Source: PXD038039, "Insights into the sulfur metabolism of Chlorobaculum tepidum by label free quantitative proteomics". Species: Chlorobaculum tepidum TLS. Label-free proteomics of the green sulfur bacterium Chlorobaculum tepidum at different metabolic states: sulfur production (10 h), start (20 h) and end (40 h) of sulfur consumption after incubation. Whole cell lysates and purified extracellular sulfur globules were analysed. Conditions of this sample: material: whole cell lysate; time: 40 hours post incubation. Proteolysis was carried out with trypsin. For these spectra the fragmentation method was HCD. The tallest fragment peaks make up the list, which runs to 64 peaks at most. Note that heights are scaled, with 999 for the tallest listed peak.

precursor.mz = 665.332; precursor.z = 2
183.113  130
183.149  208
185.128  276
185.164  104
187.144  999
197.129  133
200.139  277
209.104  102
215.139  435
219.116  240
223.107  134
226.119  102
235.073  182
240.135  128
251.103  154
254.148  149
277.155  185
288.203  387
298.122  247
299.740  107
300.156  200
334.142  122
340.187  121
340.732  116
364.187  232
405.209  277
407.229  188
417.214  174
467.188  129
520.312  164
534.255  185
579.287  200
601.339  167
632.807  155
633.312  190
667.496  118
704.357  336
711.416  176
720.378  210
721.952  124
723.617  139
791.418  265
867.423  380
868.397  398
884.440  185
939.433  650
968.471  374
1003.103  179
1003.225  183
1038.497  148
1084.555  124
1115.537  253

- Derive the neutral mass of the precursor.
  Neutral mass: 1328.649 Da; formula: (m/z − 1.00728) × 2.

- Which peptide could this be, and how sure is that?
  TLFTYAVEGGGSK [90%]

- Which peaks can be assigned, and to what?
  187.144: a2
197.129: b2-H2O
215.139: b2
300.156: internal AVE
405.209: y5
534.255: y6
633.312: y7
704.357: y8
867.423: y9
968.471: y10
1115.537: y11

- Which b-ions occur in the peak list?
  b2.

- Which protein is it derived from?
  Uroporphyrinogen decarboxylase (hemE, Q8KAW2), residues 147 to 159.

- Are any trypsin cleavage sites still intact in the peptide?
  Zero missed sites.